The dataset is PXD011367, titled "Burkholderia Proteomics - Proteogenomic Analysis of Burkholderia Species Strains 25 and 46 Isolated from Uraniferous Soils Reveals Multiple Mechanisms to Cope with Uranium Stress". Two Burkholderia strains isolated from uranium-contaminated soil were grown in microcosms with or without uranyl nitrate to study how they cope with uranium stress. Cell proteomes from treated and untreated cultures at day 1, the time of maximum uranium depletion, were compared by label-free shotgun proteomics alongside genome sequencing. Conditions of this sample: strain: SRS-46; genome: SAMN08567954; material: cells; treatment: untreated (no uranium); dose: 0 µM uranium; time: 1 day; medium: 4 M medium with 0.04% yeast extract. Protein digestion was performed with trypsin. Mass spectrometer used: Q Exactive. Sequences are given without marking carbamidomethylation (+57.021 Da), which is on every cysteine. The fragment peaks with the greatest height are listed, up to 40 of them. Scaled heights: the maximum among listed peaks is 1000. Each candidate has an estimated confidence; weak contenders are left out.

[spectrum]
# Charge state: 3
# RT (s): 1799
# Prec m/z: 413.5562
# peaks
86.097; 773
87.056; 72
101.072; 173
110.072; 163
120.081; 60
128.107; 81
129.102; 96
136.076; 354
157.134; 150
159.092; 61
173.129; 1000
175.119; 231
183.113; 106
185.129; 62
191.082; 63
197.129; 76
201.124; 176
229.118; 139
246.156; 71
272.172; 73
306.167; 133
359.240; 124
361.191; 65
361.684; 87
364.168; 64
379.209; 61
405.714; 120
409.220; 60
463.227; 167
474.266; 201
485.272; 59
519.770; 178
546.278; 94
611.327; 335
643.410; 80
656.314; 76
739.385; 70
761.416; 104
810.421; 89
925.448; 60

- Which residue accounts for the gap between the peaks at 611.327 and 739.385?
  The observed gap, 128.058, agrees with the residue mass of glutamine (Q), 128.059.

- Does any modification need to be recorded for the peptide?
  No modifications to list.

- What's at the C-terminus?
  Arginine (R).

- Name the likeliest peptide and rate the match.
  SILDAQHDIAR
Confidence: 99%

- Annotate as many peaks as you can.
  L/I immonium at 86.097 | Q immonium at 101.072 | H immonium at 110.072 | int IA-CO at 157.134 | a2 at 173.129 | y1 at 175.119 | b2-H2O at 183.113 | int IA at 185.129 | b2 at 201.124 | int LD at 229.118 | y2 at 246.156 | y5²⁺ at 306.167 | y3 at 359.240 | y6-H2O²⁺ at 361.191 | y6-NH3²⁺ at 361.684 | y7²⁺ at 405.714 | y8²⁺ at 463.227 | y4 at 474.266 | y9²⁺ at 519.770 | y5 at 611.327 | y6 at 739.385 | y7 at 810.421 | y8 at 925.448

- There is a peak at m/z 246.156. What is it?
  The signal at m/z 246.156 corresponds to y2, namely the last 2 residues (AR), charge 1+.

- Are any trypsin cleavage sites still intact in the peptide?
  None were missed.

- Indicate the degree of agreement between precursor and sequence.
  Using the theoretical m/z of 413.5544, one obtains an error of +4.2 ppm.